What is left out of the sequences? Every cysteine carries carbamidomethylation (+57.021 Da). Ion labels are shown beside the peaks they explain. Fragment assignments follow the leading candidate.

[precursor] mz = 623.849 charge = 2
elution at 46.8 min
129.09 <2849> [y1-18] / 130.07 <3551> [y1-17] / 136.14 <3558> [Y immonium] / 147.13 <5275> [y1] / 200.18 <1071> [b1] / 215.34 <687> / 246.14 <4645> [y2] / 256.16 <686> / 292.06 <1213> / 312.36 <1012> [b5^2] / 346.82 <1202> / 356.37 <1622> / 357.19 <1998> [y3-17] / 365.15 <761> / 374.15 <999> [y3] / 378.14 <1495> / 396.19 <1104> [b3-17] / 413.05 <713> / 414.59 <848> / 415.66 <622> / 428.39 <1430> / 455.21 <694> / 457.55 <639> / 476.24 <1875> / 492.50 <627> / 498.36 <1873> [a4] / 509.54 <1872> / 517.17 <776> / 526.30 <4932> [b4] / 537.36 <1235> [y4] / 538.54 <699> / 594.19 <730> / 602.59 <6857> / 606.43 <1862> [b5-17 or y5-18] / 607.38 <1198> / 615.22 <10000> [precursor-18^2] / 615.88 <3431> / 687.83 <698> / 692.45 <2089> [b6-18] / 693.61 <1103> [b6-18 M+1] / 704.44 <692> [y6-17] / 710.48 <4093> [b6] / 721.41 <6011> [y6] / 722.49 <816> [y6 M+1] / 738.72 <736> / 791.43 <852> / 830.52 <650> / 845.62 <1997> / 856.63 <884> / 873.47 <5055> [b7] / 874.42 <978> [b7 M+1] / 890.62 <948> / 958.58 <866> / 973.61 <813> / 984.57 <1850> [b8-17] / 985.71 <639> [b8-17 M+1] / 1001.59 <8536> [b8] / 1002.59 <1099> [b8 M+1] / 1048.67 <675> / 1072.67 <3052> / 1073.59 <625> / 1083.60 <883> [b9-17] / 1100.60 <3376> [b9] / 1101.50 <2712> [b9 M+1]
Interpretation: (carb)-RVNIPSYQVK
Reliability: fair
Observed mass: 1245.683 Da

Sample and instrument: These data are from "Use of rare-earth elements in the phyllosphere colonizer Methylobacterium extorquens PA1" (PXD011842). Sampled organism(s): Methylorubrum extorquens PA1. Digestion: trypsin. MS2 spectra: HCD, acquired on Orbitrap Fusion. Fragment masses are of low resolution, good to about 0.5 m/z.